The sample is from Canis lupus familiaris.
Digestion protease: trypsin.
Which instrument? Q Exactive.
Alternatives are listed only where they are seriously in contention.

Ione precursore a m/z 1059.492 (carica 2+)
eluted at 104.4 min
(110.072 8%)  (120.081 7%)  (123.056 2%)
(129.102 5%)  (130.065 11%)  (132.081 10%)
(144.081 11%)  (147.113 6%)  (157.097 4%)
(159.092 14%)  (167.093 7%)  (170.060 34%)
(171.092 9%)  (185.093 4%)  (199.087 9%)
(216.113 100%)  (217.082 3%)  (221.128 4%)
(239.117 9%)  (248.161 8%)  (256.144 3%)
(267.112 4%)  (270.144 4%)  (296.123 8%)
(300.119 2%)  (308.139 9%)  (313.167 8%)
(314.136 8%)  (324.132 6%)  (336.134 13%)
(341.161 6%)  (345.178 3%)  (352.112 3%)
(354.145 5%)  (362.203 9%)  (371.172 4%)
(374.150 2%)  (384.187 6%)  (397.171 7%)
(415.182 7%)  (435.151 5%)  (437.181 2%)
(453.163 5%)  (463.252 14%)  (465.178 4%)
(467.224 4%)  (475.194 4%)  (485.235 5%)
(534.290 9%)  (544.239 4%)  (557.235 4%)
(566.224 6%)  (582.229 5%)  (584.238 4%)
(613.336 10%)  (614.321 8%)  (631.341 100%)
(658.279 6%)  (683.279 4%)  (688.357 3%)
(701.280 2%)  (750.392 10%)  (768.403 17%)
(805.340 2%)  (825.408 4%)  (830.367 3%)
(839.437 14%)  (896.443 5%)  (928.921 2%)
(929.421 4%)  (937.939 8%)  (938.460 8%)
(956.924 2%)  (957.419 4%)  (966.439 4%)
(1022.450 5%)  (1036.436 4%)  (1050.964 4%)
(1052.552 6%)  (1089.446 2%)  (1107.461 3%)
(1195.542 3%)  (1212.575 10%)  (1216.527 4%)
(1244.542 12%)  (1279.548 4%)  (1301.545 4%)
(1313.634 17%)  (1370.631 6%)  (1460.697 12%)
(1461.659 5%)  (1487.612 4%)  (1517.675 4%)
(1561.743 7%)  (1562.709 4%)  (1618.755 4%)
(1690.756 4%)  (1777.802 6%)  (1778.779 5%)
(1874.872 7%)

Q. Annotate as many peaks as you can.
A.
y1 +K: 147.113
y2 +T: 248.161
y3 +N: 362.203
y4 +T: 463.252
y5 +A: 534.290
y6 +P: 631.341
y7 +H: 768.403
y8 +A: 839.437
y10 +NV: 1052.552
y11 +C(+57.02): 1212.575
y12 +T: 1313.634
y13 +F: 1460.697
y14 +T: 1561.743
y16 +SE: 1777.802
y17 +P: 1874.872
y17++: 937.939
b2 +(+57.02)-WP: 341.161
b4 +SE: 557.235
b5 +T: 658.279
b10: 1279.548
y1-H2O: 129.102
y3-NH3: 345.178
y6-H2O: 613.336
y6-NH3: 614.321
y7-H2O: 750.392
y11-NH3: 1195.542
y17-NH3++: 929.421
a1: 216.113
a2: 313.167
PS-CO internal: 157.097
PS internal: 185.093
SE internal: 217.082
PAT internal: 270.144
PSE-H2O internal: 296.123
PSE internal: 314.136
C(+57.02)NV internal: 374.150
PATN internal: 384.187
PSET internal: 415.182
TC(+57.02)NV internal: 475.194
PATNT internal: 485.235
Imm-H: 110.072
Imm-F: 120.081
Imm-W: 159.092

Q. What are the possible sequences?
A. (+57.02)-WPSETFTC(+57.02)NVAHPATNTK
Conf.: probable, 85%
Other contenders: something unlisted, unlikely, 15%

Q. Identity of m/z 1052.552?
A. The annotation at m/z 1052.552 is y10, which stands for the last 10 residues (NVAHPATNTK), charge 1+.

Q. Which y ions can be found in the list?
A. y1, y2, y3, y4, y5, y6, y7, y8, y10, y11, y12, y13, y14, y16 and y17.

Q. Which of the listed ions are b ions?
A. b2, b4, b5 and b10.

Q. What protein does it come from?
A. Ig-like domain-containing protein (A0A8I3P3U9), residues 215 to 232 (other genes whose proteins hold it: 5).